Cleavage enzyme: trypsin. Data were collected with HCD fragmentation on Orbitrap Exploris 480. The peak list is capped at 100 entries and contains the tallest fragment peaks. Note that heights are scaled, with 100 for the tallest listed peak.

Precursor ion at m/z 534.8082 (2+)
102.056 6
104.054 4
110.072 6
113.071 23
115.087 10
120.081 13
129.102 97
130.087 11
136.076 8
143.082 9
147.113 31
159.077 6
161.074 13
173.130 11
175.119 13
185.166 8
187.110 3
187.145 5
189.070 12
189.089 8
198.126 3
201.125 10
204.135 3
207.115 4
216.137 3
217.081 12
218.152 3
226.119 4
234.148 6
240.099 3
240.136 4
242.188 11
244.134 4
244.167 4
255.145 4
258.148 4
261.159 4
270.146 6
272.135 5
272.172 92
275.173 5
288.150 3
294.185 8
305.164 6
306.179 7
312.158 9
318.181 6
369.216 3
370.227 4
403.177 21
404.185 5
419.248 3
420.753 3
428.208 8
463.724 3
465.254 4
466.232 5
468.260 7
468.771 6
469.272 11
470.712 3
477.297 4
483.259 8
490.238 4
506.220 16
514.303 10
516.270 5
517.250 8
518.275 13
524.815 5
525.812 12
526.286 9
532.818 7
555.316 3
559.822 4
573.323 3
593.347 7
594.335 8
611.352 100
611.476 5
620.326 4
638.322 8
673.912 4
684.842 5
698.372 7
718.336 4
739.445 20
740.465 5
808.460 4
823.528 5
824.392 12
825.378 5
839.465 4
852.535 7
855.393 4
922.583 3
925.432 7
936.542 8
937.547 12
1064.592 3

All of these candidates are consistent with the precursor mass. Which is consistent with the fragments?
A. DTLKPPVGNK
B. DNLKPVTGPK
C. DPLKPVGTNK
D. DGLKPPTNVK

Choice A (DTLKPPVGNK).

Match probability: 0.99
Labelled peaks:
- 129.102: y1-H2O+
- 130.087: y1-NH3+
- 147.113: y1+
- 189.089: a2+
- 217.081: b2+
- 261.159: y2+
- 294.185: internal PPV
- 306.179: y6++
- 312.158: b3-H2O+
- 318.181: y3+
- 370.227: y7++
- 468.771: y9-NH3++
- 477.297: y9++
- 514.303: y5+
- 526.286: parent-NH3++
- 555.316: b5+
- 594.335: y6-NH3+
- 611.352: y6+
- 739.445: y7+
- 808.460: b8+
- 852.535: y8+
- 936.542: y9-NH3+